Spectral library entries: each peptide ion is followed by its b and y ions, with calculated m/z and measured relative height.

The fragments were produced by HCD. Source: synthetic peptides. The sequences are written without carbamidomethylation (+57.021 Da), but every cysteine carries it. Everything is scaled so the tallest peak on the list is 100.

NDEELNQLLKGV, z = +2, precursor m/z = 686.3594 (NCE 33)
175.108 9 y2
230.077 52 b2
303.203 100 y3
359.120 32 b3
416.287 20 y4
488.162 20 b4
771.472 28 y7
843.348 12 b7
884.556 16 y8
956.432 11 b8
1013.599 16 y9
1142.642 16 y10

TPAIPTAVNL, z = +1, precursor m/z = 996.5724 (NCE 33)
199.108 21 b2
246.145 7 y2
270.145 100 b3
345.213 2 y3
383.229 21 b4
416.250 1 y4
581.329 1 b6
614.351 33 y6
652.366 3 b7
727.435 2 y7
751.435 2 b8

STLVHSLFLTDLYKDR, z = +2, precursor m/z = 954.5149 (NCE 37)
175.119 64 y1
189.087 17 b2
302.171 34 b3
401.239 11 b4
418.241 9 y3
538.298 19 b5
581.304 13 y4
625.330 18 b6
694.388 93 y5
745.898 9 b13++
809.415 14 y6
910.463 31 y7
1023.547 36 y8
1170.615 58 y9
1214.642 5 b11
1283.699 52 y10
1370.731 100 y11
1490.789 7 b13
1507.790 51 y12
1606.859 6 y13